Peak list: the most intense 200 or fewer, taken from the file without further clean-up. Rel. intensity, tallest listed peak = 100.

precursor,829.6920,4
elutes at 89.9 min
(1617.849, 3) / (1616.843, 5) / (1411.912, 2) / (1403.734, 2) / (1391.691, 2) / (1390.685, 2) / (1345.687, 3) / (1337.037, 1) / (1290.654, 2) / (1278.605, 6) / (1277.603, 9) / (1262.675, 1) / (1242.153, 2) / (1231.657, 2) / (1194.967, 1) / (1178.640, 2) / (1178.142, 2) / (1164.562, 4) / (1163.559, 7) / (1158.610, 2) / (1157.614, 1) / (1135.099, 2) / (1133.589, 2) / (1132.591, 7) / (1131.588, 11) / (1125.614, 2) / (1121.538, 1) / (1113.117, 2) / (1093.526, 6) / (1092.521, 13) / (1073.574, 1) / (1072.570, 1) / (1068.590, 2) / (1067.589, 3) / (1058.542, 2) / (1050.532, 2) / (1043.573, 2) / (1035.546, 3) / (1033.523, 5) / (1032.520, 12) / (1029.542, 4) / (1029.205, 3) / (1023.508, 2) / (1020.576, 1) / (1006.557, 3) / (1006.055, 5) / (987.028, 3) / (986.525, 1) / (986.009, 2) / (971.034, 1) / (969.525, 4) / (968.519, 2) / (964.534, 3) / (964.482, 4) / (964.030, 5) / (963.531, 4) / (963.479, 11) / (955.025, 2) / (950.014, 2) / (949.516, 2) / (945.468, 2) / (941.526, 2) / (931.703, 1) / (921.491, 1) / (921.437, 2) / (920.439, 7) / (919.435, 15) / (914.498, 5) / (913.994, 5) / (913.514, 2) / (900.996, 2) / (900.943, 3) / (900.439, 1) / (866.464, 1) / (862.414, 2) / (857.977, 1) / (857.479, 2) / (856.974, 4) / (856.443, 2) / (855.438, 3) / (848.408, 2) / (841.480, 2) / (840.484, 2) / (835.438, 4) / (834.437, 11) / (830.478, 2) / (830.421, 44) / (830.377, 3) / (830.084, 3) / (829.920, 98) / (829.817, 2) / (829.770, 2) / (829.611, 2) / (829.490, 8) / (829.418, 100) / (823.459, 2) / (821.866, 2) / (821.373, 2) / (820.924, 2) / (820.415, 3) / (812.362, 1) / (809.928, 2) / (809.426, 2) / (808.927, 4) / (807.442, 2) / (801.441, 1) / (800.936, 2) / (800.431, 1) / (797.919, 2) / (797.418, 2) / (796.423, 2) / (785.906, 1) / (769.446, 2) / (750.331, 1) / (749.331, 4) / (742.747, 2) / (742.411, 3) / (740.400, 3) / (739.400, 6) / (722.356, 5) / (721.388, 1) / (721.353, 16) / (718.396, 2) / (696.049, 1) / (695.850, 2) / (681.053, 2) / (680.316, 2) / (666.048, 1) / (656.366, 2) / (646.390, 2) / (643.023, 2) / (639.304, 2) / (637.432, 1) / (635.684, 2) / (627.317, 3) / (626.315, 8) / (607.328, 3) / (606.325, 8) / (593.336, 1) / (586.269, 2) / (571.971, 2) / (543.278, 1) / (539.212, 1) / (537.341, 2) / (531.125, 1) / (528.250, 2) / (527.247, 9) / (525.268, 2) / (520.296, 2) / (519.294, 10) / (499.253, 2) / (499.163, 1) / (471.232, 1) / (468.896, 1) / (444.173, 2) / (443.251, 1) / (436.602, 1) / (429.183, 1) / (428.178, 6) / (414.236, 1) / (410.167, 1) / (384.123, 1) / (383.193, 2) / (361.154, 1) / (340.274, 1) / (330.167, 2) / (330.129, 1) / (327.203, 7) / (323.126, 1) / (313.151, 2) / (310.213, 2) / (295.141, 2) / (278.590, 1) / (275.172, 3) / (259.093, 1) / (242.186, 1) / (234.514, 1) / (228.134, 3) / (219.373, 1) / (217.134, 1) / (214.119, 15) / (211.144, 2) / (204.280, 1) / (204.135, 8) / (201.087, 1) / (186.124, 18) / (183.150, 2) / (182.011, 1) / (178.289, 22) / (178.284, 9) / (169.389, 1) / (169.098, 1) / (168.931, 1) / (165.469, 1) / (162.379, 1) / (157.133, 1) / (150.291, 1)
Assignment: NVISELLAEGVHWPAPIVINAEEIDSPFAGK
Posterior probability: 0.99
PTMs: none
Formula: C152H235N37O46
Monoisotopic mass: 3314.7187 Da
Mass error: +6.1 ppm
Bonds covered: 23 of 30
From protein: DNA ligase (ligA, Q8XBL5)
Residues: 571-601
Measured neutral mass: 3314.739 Da
Labelled peaks: 204.135 y2 | 275.172 y3 | 519.294 y5 | 606.325 y6 | 721.353 y7 | 834.437 y8 | 963.479 y9 | 1092.521 y10 | 1163.559 y11 | 1277.603 y12 | 639.304 y12++ | 1390.685 y13 | 695.850 y13++ | 214.119 b2 | 327.203 b3 | 414.236 b4 | 543.278 b5 | 656.366 b6 | 769.446 b7 | 840.484 b8 | 969.525 b9 | 1125.614 b11 | 1262.675 b12 | 1616.843 b15 | 808.927 b15++ | 913.994 b17++ | 963.531 b18++ | 945.468 y9-H2O | 525.268 b5-H2O | 823.459 b8-NH3 | 955.025 b18-NH3++ | 186.124 a2 | 941.526 a9 | 169.098 int. PA | 183.150 int. PI-CO | 201.087 int. AE | 211.144 int. PI | 228.134 int. IN | 259.093 int. EE | 310.213 int. PIV | 330.129 int. AEE | 330.167 int. ISE | 443.251 int. ISEL | 444.173 int. NAEE | 537.341 int. PIVIN | 520.296 y5 M+1 | 607.328 y6 M+1 | 722.356 y7 M+1 | 809.426 b15++ M+1 | 809.928 b15++ M+2 | 835.438 y8 M+1 | 841.480 b8 M+1 | 914.498 b17++ M+1 | 964.030 b18++ M+1 | 964.482 y9 M+1 | 964.534 b18++ M+2 | 1093.526 y10 M+1 | 1164.562 y11 M+1 | 1278.605 y12 M+1 | 1391.691 y13 M+1 | 1617.849 b15 M+1

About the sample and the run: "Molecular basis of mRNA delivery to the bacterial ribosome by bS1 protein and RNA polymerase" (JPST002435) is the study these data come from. Sample species: Escherichia coli. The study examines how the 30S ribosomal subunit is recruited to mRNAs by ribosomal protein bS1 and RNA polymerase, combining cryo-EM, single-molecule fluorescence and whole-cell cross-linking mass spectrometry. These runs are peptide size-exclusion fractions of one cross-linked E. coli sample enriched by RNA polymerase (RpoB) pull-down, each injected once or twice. Enzyme: trypsin. Instrument: Orbitrap Fusion Lumos; fragmentation: HCD.